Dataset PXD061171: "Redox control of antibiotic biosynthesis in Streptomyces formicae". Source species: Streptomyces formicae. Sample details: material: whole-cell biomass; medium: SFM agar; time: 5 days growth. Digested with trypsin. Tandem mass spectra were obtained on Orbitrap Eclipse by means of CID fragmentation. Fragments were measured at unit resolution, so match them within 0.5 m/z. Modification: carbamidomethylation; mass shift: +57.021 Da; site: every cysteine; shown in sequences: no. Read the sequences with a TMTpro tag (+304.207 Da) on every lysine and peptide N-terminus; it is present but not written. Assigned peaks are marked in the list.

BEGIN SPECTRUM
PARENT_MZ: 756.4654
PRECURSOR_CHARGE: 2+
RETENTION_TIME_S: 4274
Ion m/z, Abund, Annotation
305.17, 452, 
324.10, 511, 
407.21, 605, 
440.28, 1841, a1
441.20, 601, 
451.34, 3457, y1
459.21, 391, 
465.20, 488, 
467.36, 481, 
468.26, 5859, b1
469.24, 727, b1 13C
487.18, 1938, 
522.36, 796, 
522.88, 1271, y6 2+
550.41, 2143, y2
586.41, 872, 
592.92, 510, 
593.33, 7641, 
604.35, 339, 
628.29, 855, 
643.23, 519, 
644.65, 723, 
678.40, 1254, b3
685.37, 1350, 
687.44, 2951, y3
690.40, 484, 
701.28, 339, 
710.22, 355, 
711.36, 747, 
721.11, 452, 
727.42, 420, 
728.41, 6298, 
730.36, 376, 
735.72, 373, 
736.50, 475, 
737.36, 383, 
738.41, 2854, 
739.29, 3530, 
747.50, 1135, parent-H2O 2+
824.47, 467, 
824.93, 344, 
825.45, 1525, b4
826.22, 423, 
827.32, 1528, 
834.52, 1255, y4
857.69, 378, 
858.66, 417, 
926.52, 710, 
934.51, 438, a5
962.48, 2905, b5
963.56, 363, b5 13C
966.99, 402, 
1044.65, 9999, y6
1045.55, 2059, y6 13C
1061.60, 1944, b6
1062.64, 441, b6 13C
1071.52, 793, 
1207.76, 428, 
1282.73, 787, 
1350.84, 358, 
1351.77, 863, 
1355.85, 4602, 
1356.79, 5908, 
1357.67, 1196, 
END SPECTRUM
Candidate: YPLFHVK
ID confidence: 99%
Next best: n/a
Modified residues: only the fixed ones | Elemental formula: C62[13C]14H116N12[15N]4O15 | Cleavages seen: 5 of 6 | Precursor neutral mass: 1510.916 Da